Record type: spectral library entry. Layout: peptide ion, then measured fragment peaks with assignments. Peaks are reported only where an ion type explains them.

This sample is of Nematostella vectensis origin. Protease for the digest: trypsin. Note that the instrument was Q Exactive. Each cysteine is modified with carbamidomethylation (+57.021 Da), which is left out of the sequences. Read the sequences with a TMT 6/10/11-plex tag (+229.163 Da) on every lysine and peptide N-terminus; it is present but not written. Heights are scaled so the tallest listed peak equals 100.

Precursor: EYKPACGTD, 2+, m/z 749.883
230.169:100.0 [cleaved tag]
879.529:70.7 [b3]
359.211:42.7 [b1]
1047.618:36.8 [b5]
1207.649:33.6 [b6]
1019.624:29.7 [a5]
620.231:29.7 [y6]
1264.669:27.5 [b7]
522.274:22.8 [b2]
1365.717:21.5 [b8]
331.216:18.1 [a1]
1140.549:14.0 [y8]
977.488:11.2 [y7]
851.534:9.5 [a3]
452.142:8.6 [y4]
329.126:8.5 [internal-PAC]
494.279:7.1 [a2]
434.132:6.5 [y4-H2O]
488.795:5.9 [b4++]
319.105:5.9 [internal-CGT]
602.221:5.5 [y6-H2O]
674.358:4.7 [b8-H2O++]
235.091:4.4 [y2]
133.042:4.0 [imm(C(cam))]
487.194:3.1 [internal-PACGT]
Probability: 99%

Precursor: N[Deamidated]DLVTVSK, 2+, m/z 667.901
345.196:100.0 [b1]
230.169:83.7 [cleaved tag]
990.599:50.5 [y7]
460.222:42.4 [b2]
663.421:32.4 [y4]
463.306:30.9 [y2]
376.274:24.9 [y1]
672.374:20.4 [b4]
875.572:17.6 [y6]
573.306:16.9 [b3]
658.892:16.7 [parent-H2O++]
562.373:14.3 [y3]
762.489:12.8 [y5]
773.422:12.0 [b5]
872.489:10.4 [b6]
755.412:6.4 [b5-H2O]
959.523:5.7 [b7]
854.478:4.8 [b6-H2O]
844.493:3.6 [a6]
545.312:3.0 [a3]
229.117:2.6 [internal-DL]
972.587:2.6 [y7-H2O]
201.123:2.2 [internal-VT]
Probability: 99%

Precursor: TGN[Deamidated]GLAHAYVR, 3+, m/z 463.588
110.071:100.0 [imm(H)]
508.286:52.2 [y4]
645.343:50.3 [y5]
560.285:38.1 [b4]
175.118:30.6 [y1]
503.264:28.3 [b3]
673.369:24.3 [b5]
744.406:23.6 [b6]
437.249:15.7 [y3]
209.102:15.2 [internal-AH]
716.380:13.3 [y6]
230.169:11.8 [cleaved tag]
181.108:8.2 [internal-AH-CO]
881.464:6.7 [b7]
257.159:6.3 [y2-NH3]
136.075:5.8 [imm(Y)]
158.092:5.7 [y1-NH3]
532.291:5.7 [a4]
235.107:5.6 [internal-AY]
388.238:4.7 [b2]
952.502:3.8 [b8]
274.186:3.6 [y2]
331.216:3.6 [b1]
112.087:3.6 [imm(R-NH3)]
886.485:3.0 [y8]
280.139:2.8 [internal-AHA]
853.468:2.5 [a7]
235.143:2.4 [internal-YV-CO]
207.112:2.4 [internal-AY-CO]
372.165:2.3 [internal-HAY]
628.317:2.1 [y5-NH3]
471.234:2.0 [internal-HAYV]
491.260:1.9 [y4-NH3]
420.221:1.9 [y3-NH3]
263.139:1.7 [internal-YV]
1058.537:1.6 [y10]
501.258:1.6 [y9++]
Probability: 99%

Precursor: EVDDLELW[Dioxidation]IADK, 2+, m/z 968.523
376.275:100.0 [y1]
230.170:94.5 [cleaved tag]
688.333:43.9 [b4]
930.461:38.7 [b6]
675.423:34.5 [y4]
562.339:33.6 [y3]
359.212:33.0 [b1]
573.307:32.0 [b3]
1043.543:23.7 [b7]
331.217:19.4 [a1]
491.302:17.2 [y2]
801.419:16.1 [b5]
1261.615:13.2 [b8]
458.281:12.3 [b2]
893.490:9.3 [y5]
902.465:8.6 [a6]
1006.576:7.5 [y6]
1374.699:6.1 [b9]
1248.701:5.9 [y8]
430.287:5.6 [a2]
1560.761:4.1 [b11]
875.483:3.9 [y5-H2O]
102.055:3.7 [imm(E)]
1243.597:3.7 [b8-H2O]
Probability: 90%